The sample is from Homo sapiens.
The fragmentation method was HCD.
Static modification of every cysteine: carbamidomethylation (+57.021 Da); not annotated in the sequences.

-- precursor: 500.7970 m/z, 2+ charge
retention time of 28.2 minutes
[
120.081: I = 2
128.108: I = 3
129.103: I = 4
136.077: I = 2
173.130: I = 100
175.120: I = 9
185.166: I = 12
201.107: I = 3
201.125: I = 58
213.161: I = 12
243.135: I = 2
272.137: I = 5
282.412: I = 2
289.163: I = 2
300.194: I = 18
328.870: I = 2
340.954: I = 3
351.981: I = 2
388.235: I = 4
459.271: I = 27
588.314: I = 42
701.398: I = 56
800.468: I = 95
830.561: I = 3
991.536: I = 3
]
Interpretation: TVVLEAVNR
Confidence: very high
Monoisotopic mass: 999.5713 Da; Share of listed intensity explained: 94%; Order not shown by the fragments: T1-V2
Interpreted peaks: 173.130 a2 | 175.120 y1 | 185.166 int. VL-CO | 201.125 b2 | 213.161 int. VL | 243.135 int. LE | 272.137 y2-NH3 | 289.163 y2 | 300.194 b3 | 388.235 y3 | 459.271 y4 | 588.314 y5 | 701.398 y6 | 800.468 y7